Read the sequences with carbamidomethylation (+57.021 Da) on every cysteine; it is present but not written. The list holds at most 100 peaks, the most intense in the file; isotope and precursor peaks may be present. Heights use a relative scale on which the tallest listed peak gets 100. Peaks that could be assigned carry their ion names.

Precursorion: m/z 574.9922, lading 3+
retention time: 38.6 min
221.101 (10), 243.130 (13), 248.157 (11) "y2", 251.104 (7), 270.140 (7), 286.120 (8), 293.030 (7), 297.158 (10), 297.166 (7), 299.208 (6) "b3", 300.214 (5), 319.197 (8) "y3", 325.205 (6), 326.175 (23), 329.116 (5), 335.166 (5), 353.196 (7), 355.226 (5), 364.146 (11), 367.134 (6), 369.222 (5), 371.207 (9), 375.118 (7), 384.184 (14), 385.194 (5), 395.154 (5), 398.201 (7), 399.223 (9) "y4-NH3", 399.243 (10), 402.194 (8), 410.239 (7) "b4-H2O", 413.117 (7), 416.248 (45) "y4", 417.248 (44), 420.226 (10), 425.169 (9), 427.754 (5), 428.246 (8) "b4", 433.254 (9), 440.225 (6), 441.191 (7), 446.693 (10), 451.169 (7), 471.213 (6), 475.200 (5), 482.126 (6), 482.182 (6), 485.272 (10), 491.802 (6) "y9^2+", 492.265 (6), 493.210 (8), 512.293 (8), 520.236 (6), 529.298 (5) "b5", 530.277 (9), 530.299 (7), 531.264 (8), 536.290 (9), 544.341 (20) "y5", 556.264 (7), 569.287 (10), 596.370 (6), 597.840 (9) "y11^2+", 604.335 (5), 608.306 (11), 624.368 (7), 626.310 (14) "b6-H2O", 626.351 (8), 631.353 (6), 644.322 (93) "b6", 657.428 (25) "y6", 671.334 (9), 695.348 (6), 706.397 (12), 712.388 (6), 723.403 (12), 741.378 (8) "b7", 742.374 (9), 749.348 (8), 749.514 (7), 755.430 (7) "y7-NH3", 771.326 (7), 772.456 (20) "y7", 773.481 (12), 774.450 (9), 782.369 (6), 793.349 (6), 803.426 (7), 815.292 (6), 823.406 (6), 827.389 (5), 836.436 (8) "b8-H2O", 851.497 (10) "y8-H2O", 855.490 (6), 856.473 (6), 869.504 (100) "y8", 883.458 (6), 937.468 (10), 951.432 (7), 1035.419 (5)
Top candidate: GKIETDPLPDIKPATK, probability 99%
Chemical formula: C77H131N19O25
Precursor error: -0.9 ppm
Bond coverage: 12 of 15
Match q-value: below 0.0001
Protein match: Complement C4 (c4, A0A6P6LD37)
Stretches of unproven order: G1-I3, T15-K16

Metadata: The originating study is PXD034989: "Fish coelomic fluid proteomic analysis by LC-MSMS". The digesting enzyme was trypsin. Acquired on timsTOF Pro.